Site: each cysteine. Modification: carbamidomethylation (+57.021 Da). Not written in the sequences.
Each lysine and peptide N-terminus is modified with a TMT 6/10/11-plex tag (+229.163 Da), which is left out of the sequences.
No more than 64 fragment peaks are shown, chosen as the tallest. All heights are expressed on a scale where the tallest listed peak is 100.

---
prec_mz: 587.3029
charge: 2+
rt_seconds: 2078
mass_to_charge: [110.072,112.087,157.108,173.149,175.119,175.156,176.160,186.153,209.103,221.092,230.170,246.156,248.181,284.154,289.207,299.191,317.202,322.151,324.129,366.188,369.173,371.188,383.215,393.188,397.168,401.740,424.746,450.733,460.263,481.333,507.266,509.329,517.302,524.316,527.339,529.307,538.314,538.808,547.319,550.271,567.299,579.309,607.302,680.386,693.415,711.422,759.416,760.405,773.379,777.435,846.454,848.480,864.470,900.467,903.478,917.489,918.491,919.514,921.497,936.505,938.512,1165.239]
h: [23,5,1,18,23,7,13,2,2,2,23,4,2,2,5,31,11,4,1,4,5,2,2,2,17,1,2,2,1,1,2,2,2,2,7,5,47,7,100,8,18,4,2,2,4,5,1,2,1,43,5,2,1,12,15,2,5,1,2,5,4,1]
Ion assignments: 175.119 [y(1)]; 246.156 [y(2)]; 383.215 [y(3)]; 567.299 [y(5)]; 284.154 [y(5)++]; 680.386 [y(6)]; 777.435 [y(7)]; 397.168 [b(1)]; 607.302 [b(3)]; 157.108 [y(1)-H2O]; 366.188 [y(3)-NH3]; 550.271 [y(5)-NH3]; 760.405 [y(7)-NH3]; 509.329 [b(3)-H3PO4]; 693.415 [b(5)-H3PO4]; 773.379 [b(5)-H2O]; 369.173 [a(1)]; 579.309 [a(3)]; 538.314 [parent-H3PO4++]; 322.151 [internal-PSH]; 393.188 [internal-PSHA]; 110.072 [immonium H]; 112.087 [immonium R-NH3]; 230.170 [intact tag]
Ranked matches: {"S(ph)PLPSHAR": "99%"}
Modifications: phosphorylation on S1
Matched intensity: 46%
Bonds covered: 6 of 7
Species: Mus musculus
Residues whose order the peaks leave open: P4-S5

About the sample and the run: Species sampled: Mus musculus. Enzyme: trypsin. Fragmentation used: HCD.